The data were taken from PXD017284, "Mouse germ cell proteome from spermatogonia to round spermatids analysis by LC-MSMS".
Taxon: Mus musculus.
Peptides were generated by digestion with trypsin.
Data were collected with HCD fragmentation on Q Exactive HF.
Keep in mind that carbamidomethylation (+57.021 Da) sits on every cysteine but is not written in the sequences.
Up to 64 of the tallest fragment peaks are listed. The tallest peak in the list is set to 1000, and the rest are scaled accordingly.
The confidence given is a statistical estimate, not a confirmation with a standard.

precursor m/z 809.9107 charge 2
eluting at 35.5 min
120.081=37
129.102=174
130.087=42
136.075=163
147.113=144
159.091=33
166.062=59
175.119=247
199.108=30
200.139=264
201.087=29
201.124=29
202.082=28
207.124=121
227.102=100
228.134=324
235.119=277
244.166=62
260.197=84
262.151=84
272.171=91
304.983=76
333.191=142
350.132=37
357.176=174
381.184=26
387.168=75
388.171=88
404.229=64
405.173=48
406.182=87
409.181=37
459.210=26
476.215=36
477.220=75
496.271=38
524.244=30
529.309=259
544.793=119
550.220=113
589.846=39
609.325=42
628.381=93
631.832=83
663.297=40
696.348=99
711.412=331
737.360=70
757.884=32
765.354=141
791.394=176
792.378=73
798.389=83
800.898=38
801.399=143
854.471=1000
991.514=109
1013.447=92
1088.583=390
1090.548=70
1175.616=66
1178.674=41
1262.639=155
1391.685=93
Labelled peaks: 854.471 y8, 1088.583 y10, 228.134 b2, 235.119 internal-PH, 200.139 a2, 529.309 y5, 175.119 y1, 357.176 b3, 1262.639 y12, 801.399 parent-NH3 2+, 765.354 b7, 207.124 internal-PH-CO, 544.793 y10 2+, 227.102 internal-PE, 696.348 y13 2+, 628.381 y6, 1391.685 y13, 262.151 y2, 631.832 y12 2+, 737.360 a7, 1175.616 y11, 496.271 y9 2+, 409.181 internal-SSPH, 199.108 internal-PE-CO
Rank 1: NLESSPHPEVPAVSR
P(correct): 99%
Formula: C69H111N21O24
Calculated monoisotopic mass: 1617.8111 Da
Matched intensity: 59%
Cleavages seen: 10 of 14
Source protein: Golgin subfamily A member 4 (Golga4, Q91VW5)
Protein positions: 1711-1725
Species: Mus musculus
Order not shown by the fragments: N1-L2, P8-E9, P11-V13